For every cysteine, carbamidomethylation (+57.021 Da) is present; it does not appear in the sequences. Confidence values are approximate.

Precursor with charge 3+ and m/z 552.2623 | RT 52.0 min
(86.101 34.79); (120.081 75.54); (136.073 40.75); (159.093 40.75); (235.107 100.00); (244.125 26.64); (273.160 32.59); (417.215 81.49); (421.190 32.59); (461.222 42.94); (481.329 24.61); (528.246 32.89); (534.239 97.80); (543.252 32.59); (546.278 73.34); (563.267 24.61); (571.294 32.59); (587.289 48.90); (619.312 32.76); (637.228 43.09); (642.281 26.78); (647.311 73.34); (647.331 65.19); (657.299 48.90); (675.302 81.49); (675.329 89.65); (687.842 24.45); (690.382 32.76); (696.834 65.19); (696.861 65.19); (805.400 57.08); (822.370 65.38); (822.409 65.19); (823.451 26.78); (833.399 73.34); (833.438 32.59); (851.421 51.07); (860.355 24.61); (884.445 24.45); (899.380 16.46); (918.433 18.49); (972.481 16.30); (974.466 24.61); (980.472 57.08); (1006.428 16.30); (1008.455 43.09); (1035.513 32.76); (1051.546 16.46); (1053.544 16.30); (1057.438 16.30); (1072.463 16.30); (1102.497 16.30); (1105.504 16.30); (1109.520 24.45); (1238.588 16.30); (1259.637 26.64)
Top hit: DFDRIWFEENQR
How sure: 0.99
Not ruled out: n/a
Molecular formula: C74H103N21O23 | Explained intensity: 47% | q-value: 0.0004 | Order taken from the database: D1-F2, D3-R4, N10-R12
Annotated peaks: 120.081: F immonium | 159.093: W immonium | 235.107: a2 | 417.215: y3 | 528.246: y4-18 | 534.239: b4 | 571.294: internal-DRIW | 647.311: b5 | 657.299: y5-18 | 675.302: y5 | 687.842: y10-18^2+ | 696.834: y10^2+ | 805.400: a6 | 822.370: y6 | 833.399: b6 | 980.472: b7 | 1008.455: y7 | 1109.520: b8 | 1259.637: y9-18

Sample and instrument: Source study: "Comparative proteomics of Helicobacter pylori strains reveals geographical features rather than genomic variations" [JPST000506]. The sample: organism: Helicobacter pylori. Digestion was done with trypsin.